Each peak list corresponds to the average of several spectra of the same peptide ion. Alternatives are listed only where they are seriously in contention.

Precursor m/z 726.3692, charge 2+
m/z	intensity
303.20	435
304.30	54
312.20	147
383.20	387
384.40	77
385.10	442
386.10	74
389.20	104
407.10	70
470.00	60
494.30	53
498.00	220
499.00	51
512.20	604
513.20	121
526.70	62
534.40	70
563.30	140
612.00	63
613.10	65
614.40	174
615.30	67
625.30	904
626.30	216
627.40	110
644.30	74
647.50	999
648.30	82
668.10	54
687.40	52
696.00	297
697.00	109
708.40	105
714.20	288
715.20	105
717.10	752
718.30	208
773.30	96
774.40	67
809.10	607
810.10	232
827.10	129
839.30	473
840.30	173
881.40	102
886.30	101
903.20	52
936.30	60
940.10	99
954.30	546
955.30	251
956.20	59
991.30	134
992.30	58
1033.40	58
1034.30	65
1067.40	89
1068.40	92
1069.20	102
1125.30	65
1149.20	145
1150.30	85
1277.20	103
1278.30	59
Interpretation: Q(pyro)IC(cam)IDTILEAHR
Est. probability: 0.99
Theoretical neutral mass: 1450.7238 Da
Share of listed intensity explained: 55%
Bonds covered: 9 of 11
Protein match: NADH-specific methylglyoxal reductase (ydjG, P77256)
Taxon: Escherichia coli
Residues the ladder does not order: Q1-I2, H11-R12
Ions assigned:
303.20	435	?
304.30	54	?
312.20	147	y2+
383.20	387	y3+
384.40	77	y3+ isotope
385.10	442	b3+
386.10	74	b3+ isotope
389.20	104	?
407.10	70	?
470.00	60	?
494.30	53	y4-H2O+
498.00	220	b4+
499.00	51	b4+ isotope
512.20	604	y4+
513.20	121	y4+ isotope
526.70	62	?
534.40	70	y9++
563.30	140	?
612.00	63	?
613.10	65	b5+
614.40	174	y10++
615.30	67	?
625.30	904	y5+
626.30	216	y5+ isotope
627.40	110	?
644.30	74	?
647.50	999	?
648.30	82	?
668.10	54	?
687.40	52	?
696.00	297	?
697.00	109	?
708.40	105	?
714.20	288	b6+
715.20	105	b6+ isotope
717.10	752	p-H2O++
718.30	208	?
773.30	96	?
774.40	67	?
809.10	607	?
810.10	232	?
827.10	129	b7+
839.30	473	y7+
840.30	173	y7+ isotope
881.40	102	?
886.30	101	?
903.20	52	?
936.30	60	y8-H2O+
940.10	99	?
954.30	546	y8+
955.30	251	y8+ isotope
956.20	59	?
991.30	134	?
992.30	58	?
1033.40	58	?
1034.30	65	?
1067.40	89	y9+
1068.40	92	?
1069.20	102	b9+
1125.30	65	?
1149.20	145	?
1150.30	85	?
1277.20	103	?
1278.30	59	?

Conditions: Species sampled: Escherichia coli. The data were collected using CID fragmentation. Fragment m/z values are accurate only to about 0.5.